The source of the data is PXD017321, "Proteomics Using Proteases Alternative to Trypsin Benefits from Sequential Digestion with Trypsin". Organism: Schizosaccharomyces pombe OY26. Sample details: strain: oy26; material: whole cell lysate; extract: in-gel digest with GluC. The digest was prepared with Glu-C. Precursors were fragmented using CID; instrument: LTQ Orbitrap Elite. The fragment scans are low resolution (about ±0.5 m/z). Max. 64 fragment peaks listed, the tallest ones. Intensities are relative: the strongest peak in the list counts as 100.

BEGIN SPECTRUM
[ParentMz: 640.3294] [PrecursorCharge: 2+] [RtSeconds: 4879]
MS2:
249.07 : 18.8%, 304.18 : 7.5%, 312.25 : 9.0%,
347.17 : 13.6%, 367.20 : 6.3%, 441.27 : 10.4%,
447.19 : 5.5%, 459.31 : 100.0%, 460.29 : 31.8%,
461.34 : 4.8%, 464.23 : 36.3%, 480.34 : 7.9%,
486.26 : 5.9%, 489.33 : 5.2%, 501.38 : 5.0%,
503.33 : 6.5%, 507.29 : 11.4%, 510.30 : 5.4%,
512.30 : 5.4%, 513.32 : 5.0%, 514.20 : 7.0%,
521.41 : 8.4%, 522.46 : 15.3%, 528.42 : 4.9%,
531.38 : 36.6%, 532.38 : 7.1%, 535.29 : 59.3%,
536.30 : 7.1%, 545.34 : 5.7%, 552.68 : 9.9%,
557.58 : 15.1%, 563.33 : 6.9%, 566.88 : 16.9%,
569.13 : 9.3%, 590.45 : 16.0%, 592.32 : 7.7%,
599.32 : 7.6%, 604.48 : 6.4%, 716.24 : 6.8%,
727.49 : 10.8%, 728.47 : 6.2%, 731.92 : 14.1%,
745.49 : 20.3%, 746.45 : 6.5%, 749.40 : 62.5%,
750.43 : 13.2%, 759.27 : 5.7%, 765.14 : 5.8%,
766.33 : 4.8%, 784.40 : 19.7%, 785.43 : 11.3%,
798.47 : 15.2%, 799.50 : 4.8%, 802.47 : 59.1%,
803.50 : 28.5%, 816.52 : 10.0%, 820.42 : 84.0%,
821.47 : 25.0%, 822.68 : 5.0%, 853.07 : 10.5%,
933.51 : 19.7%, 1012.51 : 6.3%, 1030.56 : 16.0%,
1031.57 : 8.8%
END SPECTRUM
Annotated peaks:
mz,ion
304.18,y2
464.23,y3
535.29,y4
749.40,y6
820.42,y7
933.51,y8
347.17,b3
531.38,b5
745.49,b7
816.52,b8
566.88,b10^2
447.19,y3-NH3
522.46,y9-H2O^2
514.20,b5-NH3
727.49,b7-H2O
798.47,b8-H2O
503.33,a5
532.38,b5+i
536.30,y4+i
746.45,b7+i
750.43,y6+i
821.47,y7+i
Leading candidate: AFQLALTAC[Carbamidomethyl]RE 99%
Calculated mass: 1278.6391 Da
Precursor mass error: +4.1 ppm
Matched intensity: 47%
Bond coverage: 7 of 10
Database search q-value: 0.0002
Order not shown by the fragments: A1-Q3, L6-T7